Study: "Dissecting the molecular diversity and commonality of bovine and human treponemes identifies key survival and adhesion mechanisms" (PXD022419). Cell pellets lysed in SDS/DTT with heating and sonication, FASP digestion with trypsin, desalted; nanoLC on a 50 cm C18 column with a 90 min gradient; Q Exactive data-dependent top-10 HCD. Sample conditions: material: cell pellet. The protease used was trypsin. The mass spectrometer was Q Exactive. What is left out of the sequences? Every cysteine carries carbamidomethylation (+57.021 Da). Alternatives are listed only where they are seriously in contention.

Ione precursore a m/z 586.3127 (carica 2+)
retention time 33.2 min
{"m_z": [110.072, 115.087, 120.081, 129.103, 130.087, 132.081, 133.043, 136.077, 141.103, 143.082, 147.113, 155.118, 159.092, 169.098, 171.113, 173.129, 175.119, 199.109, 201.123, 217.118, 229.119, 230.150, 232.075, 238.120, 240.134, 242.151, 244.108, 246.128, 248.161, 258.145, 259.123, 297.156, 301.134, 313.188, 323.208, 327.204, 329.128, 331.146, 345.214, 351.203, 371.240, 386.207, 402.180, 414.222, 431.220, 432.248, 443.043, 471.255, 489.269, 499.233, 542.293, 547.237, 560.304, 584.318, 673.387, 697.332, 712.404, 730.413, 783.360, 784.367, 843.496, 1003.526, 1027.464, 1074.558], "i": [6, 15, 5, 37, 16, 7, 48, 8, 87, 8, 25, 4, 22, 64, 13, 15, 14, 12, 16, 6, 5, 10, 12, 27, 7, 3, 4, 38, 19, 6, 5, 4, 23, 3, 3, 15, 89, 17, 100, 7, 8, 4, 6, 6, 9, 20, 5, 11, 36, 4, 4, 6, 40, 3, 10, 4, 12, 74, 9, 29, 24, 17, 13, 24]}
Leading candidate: PACIGLAGSPTK
Match probability: 0.99
Mods: only the fixed ones
Precursor error: +3.5 ppm
Explained intensity: 72%
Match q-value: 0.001
Termini: one end was not made by the enzyme
Residues the ladder does not order: none
Peak annotations: 129.103 y1-H2O | 130.087 y1-NH3 | 133.043 Imm-C(cam) | 141.103 a2 | 147.113 y1 | 169.098 b2 | 171.113 int. IG | 199.109 int. PT | 230.150 y2-H2O | 232.075 int. AC | 242.151 int. GLA | 248.161 y2 | 301.134 a3 | 327.204 y3-H2O | 329.128 b3 | 331.146 int. CIG | 345.214 y3 | 402.180 int. ACIG | 432.248 y4 | 471.255 y5-H2O | 489.269 y5 | 499.233 b5 | 542.293 y6-H2O | 560.304 y6 | 673.387 y7 | 712.404 y8-H2O | 730.413 y8 | 843.496 y9 | 1003.526 y10 | 1074.558 y11